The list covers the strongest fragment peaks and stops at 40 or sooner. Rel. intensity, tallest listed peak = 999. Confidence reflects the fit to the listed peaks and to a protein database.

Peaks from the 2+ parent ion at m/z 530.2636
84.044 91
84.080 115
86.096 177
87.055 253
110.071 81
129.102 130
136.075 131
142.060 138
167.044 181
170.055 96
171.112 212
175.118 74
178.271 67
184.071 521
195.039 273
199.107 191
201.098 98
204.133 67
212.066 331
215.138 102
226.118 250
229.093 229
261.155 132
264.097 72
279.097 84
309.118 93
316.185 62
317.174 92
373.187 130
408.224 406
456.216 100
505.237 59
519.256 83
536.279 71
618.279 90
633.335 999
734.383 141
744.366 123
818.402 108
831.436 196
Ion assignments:
84.04 Imm-Q-NH3
84.08 Imm-K-NH3
87.06 a1
129.10 y1-H2O
171.11 int(PT-CO)
199.11 int(PT)
201.10 a2
204.13 y2
212.07 b2-NH3
226.12 int(PQ)
229.09 b2
261.16 y3
309.12 b3-NH3
317.17 y6++
373.19 int(PQF)
408.22 y4
519.26 y5-NH3
536.28 y5
633.34 y6
734.38 y7
831.44 y8
Candidates: {"NNPTPQFGGK": "99%"}
Mods: none | Chemical formula: C46H70N14O15 | Calculated mass: 1058.5145 Da | Mass error: -1.8 ppm | Cleavages seen: 7 of 9 | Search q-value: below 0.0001 | Source protein: Thrombospondin-1 (THBS1, P07996) | Location: 520-529 | Taxon: Homo sapiens | Order taken from the database: G9-K10

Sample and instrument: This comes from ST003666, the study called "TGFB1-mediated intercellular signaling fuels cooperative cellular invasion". The sample was sourced from Homo sapiens. The study asks how leader and follower cell subpopulations, isolated from a collectively invading cancer cell population by image-guided selection (SaGA), communicate during cooperative invasion. Conditioned media from the two subpopulations were compared by label-free proteomics to define differences in their secreted proteins. Recorded for this sample: material: conditioned medium; strain: leader subpopulation. For digestion, trypsin was used. Precursors were fragmented using HCD; instrument: Thermo Orbitrap Fusion Lumos Tribrid.